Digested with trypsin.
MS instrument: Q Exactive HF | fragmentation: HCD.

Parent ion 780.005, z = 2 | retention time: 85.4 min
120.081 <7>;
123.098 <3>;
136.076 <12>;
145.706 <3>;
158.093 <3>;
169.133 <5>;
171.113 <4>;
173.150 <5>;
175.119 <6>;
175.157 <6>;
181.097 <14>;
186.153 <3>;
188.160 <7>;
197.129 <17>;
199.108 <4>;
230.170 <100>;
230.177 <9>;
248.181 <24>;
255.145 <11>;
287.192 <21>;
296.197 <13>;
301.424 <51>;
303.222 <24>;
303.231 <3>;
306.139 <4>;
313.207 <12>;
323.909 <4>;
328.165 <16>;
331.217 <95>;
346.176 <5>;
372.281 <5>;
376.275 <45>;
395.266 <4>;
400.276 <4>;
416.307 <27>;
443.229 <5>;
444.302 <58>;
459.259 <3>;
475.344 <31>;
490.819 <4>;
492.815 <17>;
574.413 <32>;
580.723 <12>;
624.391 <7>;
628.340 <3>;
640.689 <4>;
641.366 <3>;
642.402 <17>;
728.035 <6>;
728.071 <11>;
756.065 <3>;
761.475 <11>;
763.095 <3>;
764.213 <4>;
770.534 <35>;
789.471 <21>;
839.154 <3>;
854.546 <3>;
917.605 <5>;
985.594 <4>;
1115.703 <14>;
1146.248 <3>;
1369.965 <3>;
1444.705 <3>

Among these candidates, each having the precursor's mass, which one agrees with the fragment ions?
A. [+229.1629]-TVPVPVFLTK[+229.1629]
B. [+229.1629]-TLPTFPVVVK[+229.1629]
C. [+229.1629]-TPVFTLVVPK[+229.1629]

Answer: B, [+229.1629]-TLPTFPVVVK[+229.1629]. b and y ion matches: 2 for A, 11 for B and 2 for C.

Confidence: confident, 99%
Labelled peaks: 120.081 [imm. F]; 169.133 [internal PV-CO]; 171.113 [internal PT-CO]; 181.097 [internal PT-H2O]; 197.129 [internal PV]; 199.108 [internal PT]; 230.170 [cleaved tag]; 296.197 [internal PVV]; 303.222 [a1]; 328.165 [internal PTF-H2O]; 331.217 [b1]; 346.176 [internal PTF]; 376.275 [y1]; 395.266 [internal PVVV]; 416.307 [a2]; 443.229 [internal PTFP]; 444.302 [b2]; 459.259 [internal LPTF]; 475.344 [y2]; 574.413 [y3]; 624.391 [b4-H2O]; 641.366 [internal PTFPVV]; 642.402 [b4]; 761.475 [a5]; 770.534 [y5]; 789.471 [b5]; 917.605 [y6]; 985.594 [b7]; 1115.703 [y8]